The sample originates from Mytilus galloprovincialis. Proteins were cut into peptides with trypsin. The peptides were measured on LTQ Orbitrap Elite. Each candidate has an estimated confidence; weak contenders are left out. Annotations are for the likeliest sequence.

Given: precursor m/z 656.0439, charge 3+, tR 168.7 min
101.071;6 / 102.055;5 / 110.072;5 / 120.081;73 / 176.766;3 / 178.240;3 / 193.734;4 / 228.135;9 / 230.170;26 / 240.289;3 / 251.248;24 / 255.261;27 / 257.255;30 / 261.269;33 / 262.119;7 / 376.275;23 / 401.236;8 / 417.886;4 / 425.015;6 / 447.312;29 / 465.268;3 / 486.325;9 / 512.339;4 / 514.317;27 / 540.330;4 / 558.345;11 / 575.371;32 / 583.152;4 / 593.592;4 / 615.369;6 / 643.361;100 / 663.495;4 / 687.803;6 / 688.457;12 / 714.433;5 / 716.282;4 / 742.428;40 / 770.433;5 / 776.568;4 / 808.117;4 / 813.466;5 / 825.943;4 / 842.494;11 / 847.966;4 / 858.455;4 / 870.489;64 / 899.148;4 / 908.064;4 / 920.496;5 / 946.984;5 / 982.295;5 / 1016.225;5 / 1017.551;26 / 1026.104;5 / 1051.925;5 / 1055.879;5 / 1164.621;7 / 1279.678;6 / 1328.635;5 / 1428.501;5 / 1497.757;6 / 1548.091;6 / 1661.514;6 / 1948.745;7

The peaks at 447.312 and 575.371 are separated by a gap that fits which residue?
Observed 128.059, residue mass 128.059, matched to glutamine (Q).

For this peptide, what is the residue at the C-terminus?
Lysine (K).

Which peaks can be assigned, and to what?
376.275: y1 +K(tmt)
447.312: y2 +A
575.371: y3 +Q
688.457: y4 +I
401.236: b2 +(tmt)-GN
514.317: b3 +I
643.361: b4 +E
742.428: b5 +V
870.489: b6 +Q
1017.551: b7 +F
1164.621: b8 +F
558.345: y3-NH3
486.325: a3
615.369: a4
714.433: a5
842.494: a6
228.135: internal NI
262.119: internal FN
101.071: Imm-Q
102.055: Imm-E
120.081: Imm-F
230.170: tag ion

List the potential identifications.
(tmt)-GNIEVQFFNIQAK(tmt), 0.99

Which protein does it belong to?
Spectrin beta (MGAL_10B018928, A0A8B6F9T9), residues 377 to 389.

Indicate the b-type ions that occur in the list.
b2, b3, b4, b5, b6, b7 and b8.

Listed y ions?
y1, y2, y3 and y4.

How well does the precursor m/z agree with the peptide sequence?
The calculated value is m/z 656.0436, and the resulting error is +0.5 ppm.